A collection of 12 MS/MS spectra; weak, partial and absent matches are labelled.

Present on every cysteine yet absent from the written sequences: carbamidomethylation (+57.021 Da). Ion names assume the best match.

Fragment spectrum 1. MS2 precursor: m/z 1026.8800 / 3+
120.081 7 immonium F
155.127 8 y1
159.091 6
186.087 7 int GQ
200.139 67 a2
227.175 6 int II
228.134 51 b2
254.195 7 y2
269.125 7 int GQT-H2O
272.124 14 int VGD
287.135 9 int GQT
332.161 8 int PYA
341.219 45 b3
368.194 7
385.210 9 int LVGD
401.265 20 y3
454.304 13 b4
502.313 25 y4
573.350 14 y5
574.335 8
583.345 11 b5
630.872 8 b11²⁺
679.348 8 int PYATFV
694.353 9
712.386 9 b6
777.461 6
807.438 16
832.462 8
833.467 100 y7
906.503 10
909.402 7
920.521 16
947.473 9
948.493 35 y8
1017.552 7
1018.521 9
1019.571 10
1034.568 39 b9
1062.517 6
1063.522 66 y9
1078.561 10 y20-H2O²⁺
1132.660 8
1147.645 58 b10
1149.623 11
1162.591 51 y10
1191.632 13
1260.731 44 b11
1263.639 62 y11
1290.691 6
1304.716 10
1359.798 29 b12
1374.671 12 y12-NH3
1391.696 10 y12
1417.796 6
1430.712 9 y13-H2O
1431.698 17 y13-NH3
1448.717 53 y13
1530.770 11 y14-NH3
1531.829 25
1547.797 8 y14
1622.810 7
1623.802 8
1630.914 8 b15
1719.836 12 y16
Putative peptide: NIILEEGK[Label:13C(6)15N(2)]EILVGDVGQTVDDPYATFVK[Label:13C(6)15N(2)]
Confidence in the match: 0.99
Modifications: a heavy SILAC label on K8 and a heavy SILAC label on K28 | Molecular formula: C126[13C]12H220N28[15N]4O46 | Precursor mass error: +1.2 ppm | Matched intensity: 81% | Source protein: Cofilin-1 (CFL1, P23528) | Residues: 46-73 | Taxon: Homo sapiens

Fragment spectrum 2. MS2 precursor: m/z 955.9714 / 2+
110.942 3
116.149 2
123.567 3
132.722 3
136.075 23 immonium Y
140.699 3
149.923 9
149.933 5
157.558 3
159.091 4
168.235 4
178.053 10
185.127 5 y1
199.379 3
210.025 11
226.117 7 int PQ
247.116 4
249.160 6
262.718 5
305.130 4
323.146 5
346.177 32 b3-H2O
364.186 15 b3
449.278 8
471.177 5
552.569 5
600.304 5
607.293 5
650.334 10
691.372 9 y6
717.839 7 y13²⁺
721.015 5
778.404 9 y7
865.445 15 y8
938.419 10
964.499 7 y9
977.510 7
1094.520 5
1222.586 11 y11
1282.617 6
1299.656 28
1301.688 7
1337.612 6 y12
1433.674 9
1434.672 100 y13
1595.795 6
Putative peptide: ISYIPDEEVSSPSPPQR[Label:13C(6)15N(4)]
Confidence in the match: 0.99
Modifications: a heavy SILAC label on R17 | Molecular formula: C77[13C]6H129N17[15N]4O30 | Precursor mass error: -0.8 ppm | Matched intensity: 54% | Source protein: Insulin-like growth factor 2 mRNA-binding protein 2 (IGF2BP2, Q9Y6M1) | Residues: 152-168 | Taxon: Homo sapiens

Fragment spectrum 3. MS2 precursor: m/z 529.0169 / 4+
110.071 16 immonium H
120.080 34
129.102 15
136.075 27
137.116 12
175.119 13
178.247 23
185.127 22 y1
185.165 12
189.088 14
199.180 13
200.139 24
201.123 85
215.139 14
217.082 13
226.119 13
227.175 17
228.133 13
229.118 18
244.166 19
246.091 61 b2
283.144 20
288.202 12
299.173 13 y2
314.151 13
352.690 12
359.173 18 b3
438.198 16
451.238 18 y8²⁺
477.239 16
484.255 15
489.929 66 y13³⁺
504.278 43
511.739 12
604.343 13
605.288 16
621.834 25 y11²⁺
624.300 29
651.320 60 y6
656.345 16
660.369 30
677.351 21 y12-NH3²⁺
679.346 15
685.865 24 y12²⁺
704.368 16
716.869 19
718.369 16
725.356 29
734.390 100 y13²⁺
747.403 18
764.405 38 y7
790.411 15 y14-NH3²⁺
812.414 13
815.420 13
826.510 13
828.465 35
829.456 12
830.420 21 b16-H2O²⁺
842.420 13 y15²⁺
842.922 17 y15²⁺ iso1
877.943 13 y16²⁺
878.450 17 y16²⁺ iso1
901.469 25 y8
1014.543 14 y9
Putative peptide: MNLASEPQEVLHIGSAHNR[Label:13C(6)15N(4)]
Confidence in the match: 0.99
Modifications: a heavy SILAC label on R19 | Molecular formula: C82[13C]6H143N25[15N]4O29S | Precursor mass error: -1.2 ppm | Matched intensity: 42% | Source protein: PDZ and LIM domain protein 1 (PDLIM1, O00151) | Residues: 104-122 | Taxon: Homo sapiens

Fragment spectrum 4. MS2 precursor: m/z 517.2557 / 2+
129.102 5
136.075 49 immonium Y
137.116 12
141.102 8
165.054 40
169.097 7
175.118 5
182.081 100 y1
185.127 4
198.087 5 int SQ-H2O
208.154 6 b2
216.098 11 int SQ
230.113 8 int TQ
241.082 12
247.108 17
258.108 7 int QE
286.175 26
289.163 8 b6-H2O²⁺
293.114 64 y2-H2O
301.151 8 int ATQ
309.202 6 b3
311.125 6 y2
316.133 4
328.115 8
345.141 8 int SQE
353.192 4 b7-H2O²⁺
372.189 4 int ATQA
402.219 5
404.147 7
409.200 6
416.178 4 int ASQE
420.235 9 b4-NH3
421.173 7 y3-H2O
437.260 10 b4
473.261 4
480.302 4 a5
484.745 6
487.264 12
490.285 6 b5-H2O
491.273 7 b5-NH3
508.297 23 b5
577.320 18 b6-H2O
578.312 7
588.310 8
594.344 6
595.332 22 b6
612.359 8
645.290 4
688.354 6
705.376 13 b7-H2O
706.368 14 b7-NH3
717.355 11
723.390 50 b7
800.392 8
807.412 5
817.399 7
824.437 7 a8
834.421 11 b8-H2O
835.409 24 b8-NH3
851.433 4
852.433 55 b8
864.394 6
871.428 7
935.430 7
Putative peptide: K[Label:13C(6)15N(2)]ATQASQEY
Confidence in the match: 0.99
Modifications: a heavy SILAC label on K1 | Molecular formula: C37[13C]6H68N10[15N]2O17 | Precursor mass error: +0.1 ppm | Matched intensity: 67% | Source protein: Histone H2AX (H2AX, P16104) | Residues: 135-143 | Taxon: Homo sapiens

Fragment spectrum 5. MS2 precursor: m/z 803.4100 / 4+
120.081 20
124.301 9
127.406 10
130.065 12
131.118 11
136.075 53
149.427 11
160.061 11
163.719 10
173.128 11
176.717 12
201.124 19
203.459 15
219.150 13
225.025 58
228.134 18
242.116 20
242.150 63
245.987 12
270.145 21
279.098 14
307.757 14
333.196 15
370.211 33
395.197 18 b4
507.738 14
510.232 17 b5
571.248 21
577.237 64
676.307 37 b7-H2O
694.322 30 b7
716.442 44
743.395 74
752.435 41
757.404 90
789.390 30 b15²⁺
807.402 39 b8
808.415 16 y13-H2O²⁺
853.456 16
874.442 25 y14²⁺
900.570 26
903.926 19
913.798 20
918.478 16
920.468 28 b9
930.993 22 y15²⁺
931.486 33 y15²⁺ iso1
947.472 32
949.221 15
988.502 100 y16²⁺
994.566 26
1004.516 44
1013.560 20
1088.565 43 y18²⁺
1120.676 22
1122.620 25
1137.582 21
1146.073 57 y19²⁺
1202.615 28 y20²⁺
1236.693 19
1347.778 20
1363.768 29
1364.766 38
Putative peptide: HAVSDPSILDSLDLNEDER[Label:13C(6)15N(4)]EVLINNINR[Label:13C(6)15N(4)]
Confidence in the match: 0.90
Modifications: a heavy SILAC label on R19 and a heavy SILAC label on R28 | Molecular formula: C122[13C]12H220N32[15N]8O50 | Precursor mass error: +1.3 ppm | Matched intensity: 30% | Source protein: Eukaryotic translation initiation factor 2 subunit 1 (EIF2S1, P05198) | Residues: 155-182 | Taxon: Homo sapiens

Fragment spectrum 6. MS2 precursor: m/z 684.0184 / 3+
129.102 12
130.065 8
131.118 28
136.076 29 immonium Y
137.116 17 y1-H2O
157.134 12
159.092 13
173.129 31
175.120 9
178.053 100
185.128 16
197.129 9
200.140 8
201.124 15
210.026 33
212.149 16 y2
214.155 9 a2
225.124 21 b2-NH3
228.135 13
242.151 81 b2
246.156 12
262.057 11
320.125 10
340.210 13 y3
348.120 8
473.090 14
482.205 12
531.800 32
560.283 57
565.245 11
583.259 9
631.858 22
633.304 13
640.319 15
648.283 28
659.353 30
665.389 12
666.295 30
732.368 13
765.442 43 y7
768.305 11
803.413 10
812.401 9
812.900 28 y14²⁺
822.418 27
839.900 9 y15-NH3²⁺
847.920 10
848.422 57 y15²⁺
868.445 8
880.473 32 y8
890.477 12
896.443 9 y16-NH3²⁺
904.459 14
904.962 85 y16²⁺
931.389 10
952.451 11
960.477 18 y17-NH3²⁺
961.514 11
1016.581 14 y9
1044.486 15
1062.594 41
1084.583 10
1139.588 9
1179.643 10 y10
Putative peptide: LQIASDENYK[Label:13C(6)15N(2)]DPTNLQGK[Label:13C(6)15N(2)]
Confidence in the match: 0.99
Modifications: a heavy SILAC label on K10 and a heavy SILAC label on K18 | Molecular formula: C75[13C]12H140N20[15N]4O32 | Precursor mass error: -0.8 ppm | Matched intensity: 36% | Source protein: Spectrin alpha chain, non-erythrocytic 1 (SPTAN1, Q13813) | Residues: 64-81 | Taxon: Homo sapiens

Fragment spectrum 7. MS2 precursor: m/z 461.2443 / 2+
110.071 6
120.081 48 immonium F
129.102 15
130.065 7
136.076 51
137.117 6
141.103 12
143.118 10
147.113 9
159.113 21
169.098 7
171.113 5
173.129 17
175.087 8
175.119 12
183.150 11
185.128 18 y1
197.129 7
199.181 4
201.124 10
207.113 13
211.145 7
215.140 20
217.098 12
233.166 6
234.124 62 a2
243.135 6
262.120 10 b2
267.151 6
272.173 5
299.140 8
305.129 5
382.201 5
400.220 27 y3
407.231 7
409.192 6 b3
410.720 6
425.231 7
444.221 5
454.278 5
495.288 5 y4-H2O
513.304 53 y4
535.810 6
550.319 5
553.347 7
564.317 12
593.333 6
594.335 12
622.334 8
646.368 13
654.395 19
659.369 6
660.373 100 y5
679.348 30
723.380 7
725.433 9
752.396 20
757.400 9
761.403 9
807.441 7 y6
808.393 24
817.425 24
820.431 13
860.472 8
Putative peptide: NFFLTNR[Label:13C(6)15N(4)]
Confidence in the match: 0.98
Modifications: a heavy SILAC label on R7 | Molecular formula: C36[13C]6H62N8[15N]4O11 | Precursor mass error: -0.3 ppm | Matched intensity: 36% | Source protein: Calpain-2 catalytic subunit (CAPN2, P17655) | Residues: 451-457 | Taxon: Homo sapiens

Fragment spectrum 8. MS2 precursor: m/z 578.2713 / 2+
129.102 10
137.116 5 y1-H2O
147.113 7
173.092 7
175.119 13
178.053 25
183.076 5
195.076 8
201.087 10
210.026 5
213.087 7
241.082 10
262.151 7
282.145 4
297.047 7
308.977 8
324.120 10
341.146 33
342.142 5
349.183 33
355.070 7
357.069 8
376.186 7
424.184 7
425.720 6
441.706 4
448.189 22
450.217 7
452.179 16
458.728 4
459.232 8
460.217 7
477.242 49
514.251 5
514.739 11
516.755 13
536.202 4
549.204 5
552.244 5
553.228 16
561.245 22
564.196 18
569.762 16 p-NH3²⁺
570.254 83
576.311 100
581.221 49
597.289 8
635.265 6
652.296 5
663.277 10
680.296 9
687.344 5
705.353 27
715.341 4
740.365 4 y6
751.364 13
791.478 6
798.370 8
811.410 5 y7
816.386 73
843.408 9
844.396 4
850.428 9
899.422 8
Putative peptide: ESGAAEQVDNK[Label:13C(6)15N(2)]
Confidence in the match: 0.40

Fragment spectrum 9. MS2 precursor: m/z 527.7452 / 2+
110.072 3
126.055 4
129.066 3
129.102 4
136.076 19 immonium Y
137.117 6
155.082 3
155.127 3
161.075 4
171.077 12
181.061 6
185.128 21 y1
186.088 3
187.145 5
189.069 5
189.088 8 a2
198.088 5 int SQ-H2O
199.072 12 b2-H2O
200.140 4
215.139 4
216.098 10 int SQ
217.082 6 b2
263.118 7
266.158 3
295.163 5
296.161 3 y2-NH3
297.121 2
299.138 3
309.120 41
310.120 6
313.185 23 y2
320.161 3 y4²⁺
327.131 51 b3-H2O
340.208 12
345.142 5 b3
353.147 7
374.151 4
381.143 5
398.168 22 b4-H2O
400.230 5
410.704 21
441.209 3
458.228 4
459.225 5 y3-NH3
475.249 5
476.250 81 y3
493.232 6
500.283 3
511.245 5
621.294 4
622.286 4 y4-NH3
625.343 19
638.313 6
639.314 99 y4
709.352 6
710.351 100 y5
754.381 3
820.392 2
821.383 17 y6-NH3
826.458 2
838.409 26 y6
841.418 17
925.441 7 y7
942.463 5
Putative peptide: ESQAYYQR[Label:13C(6)15N(4)]
Confidence in the match: 0.99
Modifications: a heavy SILAC label on R8 | Molecular formula: C39[13C]6H65N9[15N]4O16 | Precursor mass error: +0.3 ppm | Matched intensity: 66% | Source protein: Major prion protein (PRNP, P04156) | Residues: 221-228 | Taxon: Homo sapiens

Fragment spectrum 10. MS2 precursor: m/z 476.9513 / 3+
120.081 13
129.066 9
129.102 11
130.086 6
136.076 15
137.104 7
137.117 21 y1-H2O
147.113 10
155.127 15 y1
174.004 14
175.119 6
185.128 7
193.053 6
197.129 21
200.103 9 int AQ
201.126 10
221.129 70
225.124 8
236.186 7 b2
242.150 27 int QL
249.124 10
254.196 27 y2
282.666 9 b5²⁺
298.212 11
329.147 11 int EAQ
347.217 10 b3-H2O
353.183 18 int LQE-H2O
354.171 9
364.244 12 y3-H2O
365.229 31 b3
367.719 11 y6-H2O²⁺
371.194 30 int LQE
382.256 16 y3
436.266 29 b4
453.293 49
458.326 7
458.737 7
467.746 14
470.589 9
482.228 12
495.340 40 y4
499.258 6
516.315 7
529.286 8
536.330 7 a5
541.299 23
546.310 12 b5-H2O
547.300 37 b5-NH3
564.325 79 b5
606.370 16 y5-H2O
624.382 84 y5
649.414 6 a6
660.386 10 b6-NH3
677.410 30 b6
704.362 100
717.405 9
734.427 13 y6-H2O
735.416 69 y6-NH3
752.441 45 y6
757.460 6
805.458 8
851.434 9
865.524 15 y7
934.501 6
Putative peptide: K[Label:13C(6)15N(2)]VEAQLQELQVK[Label:13C(6)15N(2)]
Confidence in the match: 0.99
Modifications: a heavy SILAC label on K1 and a heavy SILAC label on K12 | Molecular formula: C50[13C]12H109N13[15N]4O20 | Precursor mass error: +0.1 ppm | Matched intensity: 59% | Source protein: Myosin-9 (MYH9, P35579) | Residues: 1249-1260 | Taxon: Homo sapiens

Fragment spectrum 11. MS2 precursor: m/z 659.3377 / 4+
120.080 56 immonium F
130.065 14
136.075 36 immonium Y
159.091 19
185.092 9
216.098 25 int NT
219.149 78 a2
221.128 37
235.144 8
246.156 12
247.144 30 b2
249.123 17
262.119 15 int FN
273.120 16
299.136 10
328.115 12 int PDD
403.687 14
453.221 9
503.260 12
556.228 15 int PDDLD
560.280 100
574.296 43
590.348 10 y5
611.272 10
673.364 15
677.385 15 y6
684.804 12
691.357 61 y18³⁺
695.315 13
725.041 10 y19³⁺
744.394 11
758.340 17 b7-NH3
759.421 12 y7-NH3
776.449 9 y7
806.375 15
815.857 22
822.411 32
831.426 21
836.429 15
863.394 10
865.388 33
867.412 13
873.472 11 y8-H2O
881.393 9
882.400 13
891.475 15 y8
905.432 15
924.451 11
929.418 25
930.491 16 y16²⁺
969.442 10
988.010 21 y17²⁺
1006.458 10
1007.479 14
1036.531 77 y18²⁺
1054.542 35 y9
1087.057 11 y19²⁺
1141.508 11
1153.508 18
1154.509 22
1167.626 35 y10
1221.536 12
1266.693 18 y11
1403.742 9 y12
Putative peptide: VFNTTPDDLDLHVIYDVSHNIAK[Label:13C(6)15N(2)]
Confidence in the match: 0.99
Modifications: a heavy SILAC label on K23 | Molecular formula: C112[13C]6H180N28[15N]2O38 | Precursor mass error: +0.0 ppm | Matched intensity: 48% | Source protein: RNA-splicing ligase RtcB homolog (RTCB, Q9Y3I0) | Residues: 335-357 | Taxon: Homo sapiens

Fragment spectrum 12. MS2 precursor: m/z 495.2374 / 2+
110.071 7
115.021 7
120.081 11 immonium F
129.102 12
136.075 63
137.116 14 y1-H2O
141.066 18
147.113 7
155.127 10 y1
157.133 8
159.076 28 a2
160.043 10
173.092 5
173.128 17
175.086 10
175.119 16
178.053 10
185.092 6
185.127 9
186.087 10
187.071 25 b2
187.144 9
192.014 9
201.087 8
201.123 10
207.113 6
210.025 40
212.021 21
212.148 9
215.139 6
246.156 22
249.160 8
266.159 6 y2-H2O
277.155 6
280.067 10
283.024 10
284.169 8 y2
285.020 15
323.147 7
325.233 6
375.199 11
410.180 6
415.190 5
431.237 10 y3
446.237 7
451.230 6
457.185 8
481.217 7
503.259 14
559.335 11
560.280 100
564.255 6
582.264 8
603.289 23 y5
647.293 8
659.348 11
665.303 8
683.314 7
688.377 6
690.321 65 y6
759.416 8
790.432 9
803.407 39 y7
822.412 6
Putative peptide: GELSGDFEK[Label:13C(6)15N(2)]
Confidence in the match: 0.99
Modifications: a heavy SILAC label on K9 | Molecular formula: C36[13C]6H64N8[15N]2O17 | Precursor mass error: +1.0 ppm | Matched intensity: 26% | Source protein: Annexin A6 (ANXA6, P08133) | Residues: 232-240 | Taxon: Homo sapiens

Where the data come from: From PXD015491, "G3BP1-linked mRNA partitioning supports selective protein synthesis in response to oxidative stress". organism=Homo sapiens. The study asks how the stress granule nucleator G3BP1 partitions mRNAs and proteins under arsenite-induced oxidative stress in prostate cancer PC-3 cells. For proteomics, APEX proximity labelling compared heavy SILAC cells expressing APEX-G3BP1 with light SILAC cells expressing empty APEX vector, with or without arsenite. Biotinylated proteins were pulled down with streptavidin and the light and heavy samples were mixed per run. Digest: trypsin. The mass spectrometer used was Orbitrap Fusion Lumos, with HCD as the fragmentation method.